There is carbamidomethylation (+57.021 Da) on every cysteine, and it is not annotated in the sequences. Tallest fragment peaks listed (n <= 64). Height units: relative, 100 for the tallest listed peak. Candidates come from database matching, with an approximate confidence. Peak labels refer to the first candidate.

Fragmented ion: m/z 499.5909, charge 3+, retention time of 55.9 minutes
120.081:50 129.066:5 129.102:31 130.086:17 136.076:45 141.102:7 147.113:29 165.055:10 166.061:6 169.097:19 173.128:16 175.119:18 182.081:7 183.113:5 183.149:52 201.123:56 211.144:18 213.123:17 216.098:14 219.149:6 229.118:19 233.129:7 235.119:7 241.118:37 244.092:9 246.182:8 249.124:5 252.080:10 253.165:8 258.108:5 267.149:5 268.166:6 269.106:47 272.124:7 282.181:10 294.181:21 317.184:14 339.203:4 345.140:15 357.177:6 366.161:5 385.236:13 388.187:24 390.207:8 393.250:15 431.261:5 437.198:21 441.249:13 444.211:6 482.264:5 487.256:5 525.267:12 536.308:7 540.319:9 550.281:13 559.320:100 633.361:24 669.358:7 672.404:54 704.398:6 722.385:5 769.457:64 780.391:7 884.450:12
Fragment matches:
147.113	y1
246.182	y2
393.250	y3
536.308	y4
633.361	y5
317.184	y5^2
704.398	y6
269.106	b2
366.161	b3
437.198	b4
550.281	b5
129.102	y1-H2O
130.086	y1-NH3
244.092	int. AGD
282.181	int. PAI
357.177	int. IAGD
388.187	int. PE[+14.0157]F
487.256	int. PE[+14.0157]FV
525.267	int. PAIAGD
120.081	imm F
Likeliest peptide: MHPAIAGDAPE[+14.0157]FVK - very likely, 90%
Elemental formula: C68H105N17O19S
Cleavages seen: 10 of 13
Residues the ladder does not order: M1-H2, A6-D8

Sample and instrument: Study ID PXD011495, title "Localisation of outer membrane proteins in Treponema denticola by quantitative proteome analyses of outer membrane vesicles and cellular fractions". The sample derives from Treponema denticola ATCC 35405. Sample conditions: strain: ATCC 35405. Cleavage enzyme: trypsin. Measurements were performed with Q Exactive as the instrument.